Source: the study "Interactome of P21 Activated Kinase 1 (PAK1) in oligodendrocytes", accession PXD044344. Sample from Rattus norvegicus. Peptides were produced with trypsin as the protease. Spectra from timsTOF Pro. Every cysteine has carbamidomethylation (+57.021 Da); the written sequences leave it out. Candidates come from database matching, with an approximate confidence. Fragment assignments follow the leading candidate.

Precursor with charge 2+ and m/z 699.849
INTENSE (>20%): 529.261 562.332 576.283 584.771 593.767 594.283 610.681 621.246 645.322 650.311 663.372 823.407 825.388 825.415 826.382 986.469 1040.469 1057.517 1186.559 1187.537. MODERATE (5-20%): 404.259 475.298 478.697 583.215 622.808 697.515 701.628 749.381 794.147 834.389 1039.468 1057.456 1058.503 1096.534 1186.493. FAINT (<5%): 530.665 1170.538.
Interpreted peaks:
  404.259 y3+
  475.298 y4+
  562.332 y5+
  663.372 y6+
  823.407 y7+
  986.469 y8+
  1057.517 y9+
  529.261 y9++
  1186.559 y10+
  650.311 y11++
  1040.469 y9-NH3+
  584.771 y10-H2O++
Call: VIEAYCTSAKTR (confidence 0.99)
Modified residues: only the fixed ones; Calculated mass: 1397.6973 Da; Matched intensity: 48%; Bond coverage: 9 of 11; Organism: Rattus norvegicus; Precursor neutral mass: 1397.683 Da; Residues the ladder does not order: K10-R12